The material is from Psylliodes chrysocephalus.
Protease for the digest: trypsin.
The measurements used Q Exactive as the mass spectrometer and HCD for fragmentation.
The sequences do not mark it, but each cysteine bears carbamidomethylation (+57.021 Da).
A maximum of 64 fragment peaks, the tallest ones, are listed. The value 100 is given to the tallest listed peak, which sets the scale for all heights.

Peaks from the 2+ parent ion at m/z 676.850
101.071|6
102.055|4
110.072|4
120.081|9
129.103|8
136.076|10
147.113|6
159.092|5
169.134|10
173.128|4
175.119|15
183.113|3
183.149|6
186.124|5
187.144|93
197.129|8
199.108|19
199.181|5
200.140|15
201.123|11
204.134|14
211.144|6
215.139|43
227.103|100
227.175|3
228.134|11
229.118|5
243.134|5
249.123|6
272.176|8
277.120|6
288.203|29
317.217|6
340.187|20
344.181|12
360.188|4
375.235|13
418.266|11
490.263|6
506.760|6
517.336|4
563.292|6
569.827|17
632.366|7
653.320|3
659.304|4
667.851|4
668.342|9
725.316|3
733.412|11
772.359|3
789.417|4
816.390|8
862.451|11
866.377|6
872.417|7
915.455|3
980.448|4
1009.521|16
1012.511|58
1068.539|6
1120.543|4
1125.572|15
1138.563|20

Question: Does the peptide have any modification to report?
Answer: Modifications to report: none.

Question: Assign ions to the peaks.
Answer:
a2	187.144
b2	215.139
y10	1138.563
y9	1009.521
y2	204.134
b3	344.181
y4	418.266
y7	733.412
y8	862.451
imm. F	120.081
parent-NH3^2	668.342
y1-H2O	129.103
b2-H2O	197.129
y6	632.366
y3	317.217
y1	147.113
y2-H2O	186.124
y5	517.336
parent-H2O^2	667.851
imm. E	102.055
y10-H2O	1120.543

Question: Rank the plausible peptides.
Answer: TLEFETDVTIGK
Match confidence: 99%

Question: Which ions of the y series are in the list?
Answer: y1, y2, y3, y4, y5, y6, y7, y8, y9 and y10.

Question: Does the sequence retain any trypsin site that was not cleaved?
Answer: There are none.

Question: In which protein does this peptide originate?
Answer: Thioredoxin domain-containing protein (PSYICH_LOCUS3055, A0A9P0CJM9), residues 194 to 205.

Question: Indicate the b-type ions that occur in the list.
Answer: b2 and b3.